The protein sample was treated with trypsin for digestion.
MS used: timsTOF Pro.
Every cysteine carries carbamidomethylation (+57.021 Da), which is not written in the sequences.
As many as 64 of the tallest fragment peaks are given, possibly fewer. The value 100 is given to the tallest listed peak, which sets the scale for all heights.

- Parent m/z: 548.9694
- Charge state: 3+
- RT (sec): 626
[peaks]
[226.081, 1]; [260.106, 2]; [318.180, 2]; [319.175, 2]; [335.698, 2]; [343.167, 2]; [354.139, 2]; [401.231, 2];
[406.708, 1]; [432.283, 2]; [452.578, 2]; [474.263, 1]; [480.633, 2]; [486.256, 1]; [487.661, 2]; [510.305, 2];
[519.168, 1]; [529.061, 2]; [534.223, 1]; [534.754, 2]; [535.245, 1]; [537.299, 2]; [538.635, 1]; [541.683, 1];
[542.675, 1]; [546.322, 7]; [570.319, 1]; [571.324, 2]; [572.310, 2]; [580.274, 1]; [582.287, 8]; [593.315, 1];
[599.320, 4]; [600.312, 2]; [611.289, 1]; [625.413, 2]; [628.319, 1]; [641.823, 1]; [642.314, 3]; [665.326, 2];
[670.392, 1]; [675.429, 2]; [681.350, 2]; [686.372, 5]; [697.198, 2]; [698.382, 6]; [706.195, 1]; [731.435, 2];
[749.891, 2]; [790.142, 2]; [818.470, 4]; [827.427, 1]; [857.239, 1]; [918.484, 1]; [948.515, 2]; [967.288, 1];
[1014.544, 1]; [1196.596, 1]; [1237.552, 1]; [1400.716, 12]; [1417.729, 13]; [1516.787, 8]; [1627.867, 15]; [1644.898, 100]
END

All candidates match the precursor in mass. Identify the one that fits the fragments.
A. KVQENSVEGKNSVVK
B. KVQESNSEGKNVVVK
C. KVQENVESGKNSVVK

Which one? C, KVQENVESGKNSVVK. b and y ions matched: 7 for A, 5 for B and 11 for C.

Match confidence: very strong
Peaks accounted for: y8-NH3^2 = 401.231; y4 = 432.283; y9^2 = 474.263; y5 = 546.322; a5 = 571.324; y11-NH3^2 = 572.310; b5-NH3 = 582.287; b5 = 599.320; b12-H2O^2 = 641.823; b12-NH3^2 = 642.314; a6 = 670.392; b6-NH3 = 681.350; b6 = 698.382; y7 = 731.435; b14^2 = 749.891; y8 = 818.470; b7 = 827.427; b11-NH3 = 1196.596; y13-NH3 = 1400.716; y13 = 1417.729; y14 = 1516.787; parent = 1644.898